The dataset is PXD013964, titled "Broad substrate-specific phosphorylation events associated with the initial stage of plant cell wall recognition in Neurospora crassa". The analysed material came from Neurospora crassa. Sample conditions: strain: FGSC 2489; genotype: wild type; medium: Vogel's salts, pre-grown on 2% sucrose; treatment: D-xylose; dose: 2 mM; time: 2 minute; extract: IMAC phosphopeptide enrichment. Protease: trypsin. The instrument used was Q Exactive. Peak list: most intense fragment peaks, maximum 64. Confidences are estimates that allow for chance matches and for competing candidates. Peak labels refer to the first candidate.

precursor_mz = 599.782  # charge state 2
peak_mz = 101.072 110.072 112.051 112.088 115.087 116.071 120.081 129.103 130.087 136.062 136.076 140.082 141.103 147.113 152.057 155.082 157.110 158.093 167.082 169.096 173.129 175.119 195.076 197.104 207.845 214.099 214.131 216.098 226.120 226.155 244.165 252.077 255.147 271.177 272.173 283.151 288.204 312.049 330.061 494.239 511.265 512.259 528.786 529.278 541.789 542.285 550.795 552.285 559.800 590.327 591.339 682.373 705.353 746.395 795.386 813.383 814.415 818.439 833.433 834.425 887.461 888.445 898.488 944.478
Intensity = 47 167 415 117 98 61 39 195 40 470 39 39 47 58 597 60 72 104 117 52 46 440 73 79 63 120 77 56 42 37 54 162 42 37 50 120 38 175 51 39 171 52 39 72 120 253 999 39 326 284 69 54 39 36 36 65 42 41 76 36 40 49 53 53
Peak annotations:
y_1 +R	175.119
y_2 +I	288.204
y_6	590.327
y_7 +D	705.353
y_8 +L	818.439
b_2 +RG	214.131
y_1-H2O	157.110
y_1-NH3	158.093
y_2-NH3	271.177
y_9-H3PO4	887.461
y_10-H3PO4	944.478
b_2-NH3	197.104
b_3-H3PO4	283.151
b_5-H3PO4	511.265
b_9-H3PO4	813.383
parent-H3PO4^2+	550.795
int(GTG)	216.098
imm R-NH3	112.088
Candidate: RGS[Phospho]LDGTGSIR
How sure: firm
Molecular formula: C44H80N17O20P
Theoretical neutral mass: 1197.5503 Da
Explained intensity: 37%
Protein's organism: Neurospora crassa
Observed mass: 1197.549 Da
Residues the ladder does not order: R1-G2, G6-S9